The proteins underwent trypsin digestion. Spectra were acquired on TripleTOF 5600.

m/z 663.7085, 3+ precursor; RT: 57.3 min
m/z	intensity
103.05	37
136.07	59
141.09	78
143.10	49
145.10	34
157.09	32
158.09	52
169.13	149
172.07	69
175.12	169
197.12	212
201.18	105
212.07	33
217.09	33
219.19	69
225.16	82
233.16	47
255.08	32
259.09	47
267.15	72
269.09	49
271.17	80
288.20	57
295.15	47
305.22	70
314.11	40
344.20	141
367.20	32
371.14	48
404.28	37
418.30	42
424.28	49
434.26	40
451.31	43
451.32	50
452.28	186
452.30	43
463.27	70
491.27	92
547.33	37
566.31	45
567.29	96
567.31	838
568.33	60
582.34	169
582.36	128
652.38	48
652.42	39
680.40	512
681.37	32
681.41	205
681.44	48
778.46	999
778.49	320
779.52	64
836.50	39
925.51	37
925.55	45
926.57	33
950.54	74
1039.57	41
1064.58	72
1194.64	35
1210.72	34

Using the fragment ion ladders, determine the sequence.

Precursor (3+) at m/z 663.7085: neutral mass 1988.104 Da.

The y series is read from the C-terminus and starts from water plus a proton (19.018):
y2 288.20: +269.18 = a gap that may be L/I + R (this step gives no order)
y4 582.34: +294.14 = maybe F + F
y5 681.41: +99.07 = V
y6 778.46: +97.05 = P
y7 925.51: +147.05 = F
y8 1039.57: +114.06 = N
From the end of the y ladder to the whole peptide (MH+): 949.54 = a gap, not read here

b series read N-terminus first; origin at a proton (1.007):
b1 452.28: +451.27 = F with the terminal +304.21
b2 567.31: +115.03 = D
b3 680.40: +113.09 = L/I
b ion 836.50: +156.10 = a gap that may be R, or G + V (this step gives no order)
b ion 950.54: +114.04 = N
b ion 1064.58: +114.04 = N

Sequence with mass gaps: (+304.21)-FDL[gap 156.10]NNFPV[gap 294.14][gap 269.18]. L is written for L/I.

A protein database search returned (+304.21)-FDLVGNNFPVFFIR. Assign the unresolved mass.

VG accounts for the 156.10 gap (calc. 156.090).
FF accounts for the 294.14 gap (calc. 294.137).
IR accounts for the 269.18 gap (calc. 269.185).
The whole peptide comes to 1988.083 Da, against 1988.104 measured.

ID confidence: confident
Fragment matches: y1-NH3 at 158.09, int. FF-CO at 267.15, y2-NH3 at 271.17, y2 at 288.20, int. FF at 295.15, tag ion at 305.22, a1 at 424.28, b1 at 452.28, y7++ at 463.27, b2 at 567.31, y4 at 582.34, b3 at 680.40, y5 at 681.41, y6 at 778.46, b5 at 836.50, y7 at 925.51, b6 at 950.54, y8 at 1039.57, b7 at 1064.58, b8-NH3 at 1194.64